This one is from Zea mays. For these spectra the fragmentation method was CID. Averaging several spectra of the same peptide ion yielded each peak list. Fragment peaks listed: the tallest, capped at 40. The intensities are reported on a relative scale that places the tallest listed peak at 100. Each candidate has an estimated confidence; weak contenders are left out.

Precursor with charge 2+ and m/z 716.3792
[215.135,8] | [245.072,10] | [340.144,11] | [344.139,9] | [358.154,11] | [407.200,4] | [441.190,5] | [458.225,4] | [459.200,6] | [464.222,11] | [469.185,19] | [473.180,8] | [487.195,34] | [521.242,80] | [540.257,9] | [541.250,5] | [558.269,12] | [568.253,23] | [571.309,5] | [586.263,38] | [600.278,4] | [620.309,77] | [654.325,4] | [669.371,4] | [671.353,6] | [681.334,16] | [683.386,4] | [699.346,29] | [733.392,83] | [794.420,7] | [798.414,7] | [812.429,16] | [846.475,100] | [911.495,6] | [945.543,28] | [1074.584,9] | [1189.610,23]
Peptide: EIDEVLLVGGMTR (0.99)
PTMs: none
Theoretical neutral mass: 1430.7439 Da
Explained intensity: 92%
Cleavages seen: 9 of 12
Annotated peaks: 215.135 = a2, 245.072 = int(DE), 340.144 = b3-H2O, 344.139 = int(DEV), 358.154 = b3, 407.200 = y3, 459.200 = a4, 464.222 = y4, 469.185 = b4-H2O, 487.195 = b4, 521.242 = y5, 558.269 = a5, 568.253 = b5-H2O, 586.263 = b5, 620.309 = y6, 671.353 = a6, 681.334 = b6-H2O, 699.346 = b6, 733.392 = y7, 794.420 = b7-H2O, 812.429 = b7, 846.475 = y8, 911.495 = b8, 945.543 = y9, 1074.584 = y10, 1189.610 = y11